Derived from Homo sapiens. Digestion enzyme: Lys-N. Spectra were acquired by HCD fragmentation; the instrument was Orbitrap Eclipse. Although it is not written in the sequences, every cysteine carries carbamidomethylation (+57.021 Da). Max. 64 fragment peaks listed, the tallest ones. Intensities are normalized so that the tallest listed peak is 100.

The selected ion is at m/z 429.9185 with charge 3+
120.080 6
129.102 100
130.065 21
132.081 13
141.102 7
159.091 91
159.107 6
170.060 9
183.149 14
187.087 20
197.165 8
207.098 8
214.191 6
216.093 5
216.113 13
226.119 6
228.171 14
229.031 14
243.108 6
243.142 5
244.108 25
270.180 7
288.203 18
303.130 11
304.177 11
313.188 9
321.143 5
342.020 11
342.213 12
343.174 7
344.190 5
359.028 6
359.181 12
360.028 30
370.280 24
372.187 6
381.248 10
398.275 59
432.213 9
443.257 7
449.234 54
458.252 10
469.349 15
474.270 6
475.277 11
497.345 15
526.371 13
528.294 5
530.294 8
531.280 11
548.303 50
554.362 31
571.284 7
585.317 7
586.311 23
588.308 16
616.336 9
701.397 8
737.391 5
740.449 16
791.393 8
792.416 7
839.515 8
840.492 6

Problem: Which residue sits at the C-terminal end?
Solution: S = serine.

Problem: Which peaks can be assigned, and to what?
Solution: y2 at 207.098 | y3 at 321.143 | y4 at 449.234 | y5 at 548.303 | y7 at 791.393 | b4 at 398.275 | b5 at 497.345 | b6 at 554.362 | b7 at 740.449 | b8 at 839.515 | y3-H2O at 303.130 | y4-NH3 at 432.213 | y4-H2O^2+ at 216.113 | y5-H2O at 530.294 | y5-NH3 at 531.280 | y6-NH3^2+ at 359.181 | b3-H2O^2+ at 141.102 | b4-NH3 at 381.248 | a2 at 214.191 | a4 at 370.280 | a5 at 469.349 | a6 at 526.371 | int(VK) at 228.171 | int(GW) at 244.108 | int(IGV) at 270.180 | int(GVVG) at 313.188 | int(VKN) at 342.213 | int(VGW) at 343.174 | int(KNT) at 344.190 | int(WVKN) at 528.294 | imm. W at 159.091

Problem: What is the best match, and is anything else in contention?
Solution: {"KIGVVGWVKNTS": "99%"}

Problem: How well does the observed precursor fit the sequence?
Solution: We calculate m/z 429.9188, so the error is -0.8 ppm.